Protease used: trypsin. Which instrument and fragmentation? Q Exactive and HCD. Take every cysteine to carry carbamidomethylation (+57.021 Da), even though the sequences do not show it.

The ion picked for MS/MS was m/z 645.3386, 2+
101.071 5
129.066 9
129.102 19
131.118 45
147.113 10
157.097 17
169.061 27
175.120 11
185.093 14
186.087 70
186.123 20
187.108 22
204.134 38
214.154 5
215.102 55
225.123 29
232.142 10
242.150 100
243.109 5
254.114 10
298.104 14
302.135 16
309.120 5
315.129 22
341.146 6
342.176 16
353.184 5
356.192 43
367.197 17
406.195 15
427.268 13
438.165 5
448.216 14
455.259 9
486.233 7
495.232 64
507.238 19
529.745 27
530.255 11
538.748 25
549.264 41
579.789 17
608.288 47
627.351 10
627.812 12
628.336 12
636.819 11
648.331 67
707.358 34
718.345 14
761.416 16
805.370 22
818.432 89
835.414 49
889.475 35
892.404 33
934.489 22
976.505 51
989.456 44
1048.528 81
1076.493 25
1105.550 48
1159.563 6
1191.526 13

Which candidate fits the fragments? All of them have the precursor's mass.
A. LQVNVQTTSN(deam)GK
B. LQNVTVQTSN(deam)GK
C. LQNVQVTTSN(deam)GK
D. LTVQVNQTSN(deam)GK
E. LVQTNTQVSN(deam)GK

C. Series b and y, matched ions: 9 for A, 10 for B, 12 for C, 4 for D and 3 for E.

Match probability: 99%
Peak annotations: imm. Q = 101.071 | y1-18 = 129.102 | y1 = 147.113 | y2-18 = 186.123 | y2-17 = 187.108 | y2 = 204.134 | a2 = 214.154 | b2-17 = 225.123 | b2 = 242.150 | y3-17 = 302.135 | QNV internal = 342.176 | b3 = 356.192 | y4 = 406.195 | a4 = 427.268 | b4 = 455.259 | y5 = 507.238 | y11-18^2+ = 579.789 | y6 = 608.288 | precursor-17^2+ = 636.819 | y7 = 707.358 | y8 = 835.414 | y9 = 934.489 | y10 = 1048.528 | y11-17 = 1159.563